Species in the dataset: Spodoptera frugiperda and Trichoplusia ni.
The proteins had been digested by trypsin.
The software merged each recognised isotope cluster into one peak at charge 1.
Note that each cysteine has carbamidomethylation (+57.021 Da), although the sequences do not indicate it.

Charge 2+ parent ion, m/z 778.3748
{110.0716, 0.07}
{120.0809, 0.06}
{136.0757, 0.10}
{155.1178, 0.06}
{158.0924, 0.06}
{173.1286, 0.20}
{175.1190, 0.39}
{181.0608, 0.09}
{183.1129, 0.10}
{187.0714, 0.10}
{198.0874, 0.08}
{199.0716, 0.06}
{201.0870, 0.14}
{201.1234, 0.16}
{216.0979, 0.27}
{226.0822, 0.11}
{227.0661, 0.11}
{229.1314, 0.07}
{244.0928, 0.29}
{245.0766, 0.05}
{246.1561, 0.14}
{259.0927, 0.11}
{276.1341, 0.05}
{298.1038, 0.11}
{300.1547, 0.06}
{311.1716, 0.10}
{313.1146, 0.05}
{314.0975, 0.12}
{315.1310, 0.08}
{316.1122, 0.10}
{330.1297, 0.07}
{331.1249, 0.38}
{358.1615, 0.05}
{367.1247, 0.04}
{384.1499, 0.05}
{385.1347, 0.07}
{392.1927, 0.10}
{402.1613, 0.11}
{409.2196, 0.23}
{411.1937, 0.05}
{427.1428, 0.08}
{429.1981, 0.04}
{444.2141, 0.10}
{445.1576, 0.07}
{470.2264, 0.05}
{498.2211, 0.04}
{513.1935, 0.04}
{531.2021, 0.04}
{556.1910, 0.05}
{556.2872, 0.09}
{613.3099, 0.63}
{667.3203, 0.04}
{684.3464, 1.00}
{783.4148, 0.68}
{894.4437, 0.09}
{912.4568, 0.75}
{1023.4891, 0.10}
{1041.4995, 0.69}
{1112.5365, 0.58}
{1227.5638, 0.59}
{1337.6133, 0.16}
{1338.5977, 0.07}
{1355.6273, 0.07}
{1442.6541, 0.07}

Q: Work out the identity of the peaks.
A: {"y1 +R": 175.1190, "y2 +A": 246.1561, "y3 +Y": 409.2196, "y4 +F": 556.2872, "y5 +G": 613.3099, "y6 +A": 684.3464, "y7 +V": 783.4148, "y8 +E": 912.4568, "y9 +E": 1041.4995, "y10 +A": 1112.5365, "y11 +D": 1227.5638, "y12 +Q": 1355.6273, "y13 +S": 1442.6541, "b2 +LS": 201.1234, "y1-NH3": 158.0924, "y2-NH3": 229.1314, "y3-NH3": 392.1927, "y6-NH3": 667.3203, "y8-H2O": 894.4437, "y9-H2O": 1023.4891, "y12-H2O": 1337.6133, "y12-NH3": 1338.5977, "b2-H2O": 183.1129, "b3-H2O": 311.1716, "b5-NH3": 498.2211, "a2": 173.1286, "DA internal": 187.0714, "SQ-H2O internal": 198.0874, "AE internal": 201.0870, "SQ internal": 216.0979, "QD internal": 244.0928, "EE internal": 259.0927, "AGF internal": 276.1341, "DAE-H2O internal": 298.1038, "EVA internal": 300.1547, "SQD-H2O internal": 313.1146, "QDA internal": 315.1310, "DAE internal": 316.1122, "AEE internal": 330.1297, "SQD internal": 331.1249, "EEV internal": 358.1615, "SQDA internal": 402.1613, "AEEV internal": 429.1981, "DAEE internal": 445.1576, "imm F": 120.0809, "imm Y": 136.0757}

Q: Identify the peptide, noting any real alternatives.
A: LSQDAEEVAGFYAR (99%)